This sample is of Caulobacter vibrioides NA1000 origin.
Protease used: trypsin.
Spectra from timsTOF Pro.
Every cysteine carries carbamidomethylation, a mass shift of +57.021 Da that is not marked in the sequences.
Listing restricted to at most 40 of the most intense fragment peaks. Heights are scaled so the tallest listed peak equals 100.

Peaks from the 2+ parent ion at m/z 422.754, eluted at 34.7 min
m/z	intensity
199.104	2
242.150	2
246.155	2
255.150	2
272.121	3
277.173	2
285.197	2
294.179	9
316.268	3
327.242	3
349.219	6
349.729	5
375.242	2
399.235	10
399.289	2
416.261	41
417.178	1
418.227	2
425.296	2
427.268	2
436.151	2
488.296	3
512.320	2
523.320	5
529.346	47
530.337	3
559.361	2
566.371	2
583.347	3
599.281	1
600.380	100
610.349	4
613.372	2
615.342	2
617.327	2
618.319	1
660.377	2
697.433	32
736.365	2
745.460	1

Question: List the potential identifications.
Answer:
1) FPAIGIAR [0.99]

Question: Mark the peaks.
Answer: int(AIG) = 242.150, y2 = 246.155, y7++ = 349.219, y4-NH3 = 399.235, y4 = 416.261, y5-NH3 = 512.320, int(PAIGIA) = 523.320, y5 = 529.346, y6 = 600.380, y7 = 697.433

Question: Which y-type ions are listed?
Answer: y2, y4, y5, y6 and y7.

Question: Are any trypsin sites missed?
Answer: It has none.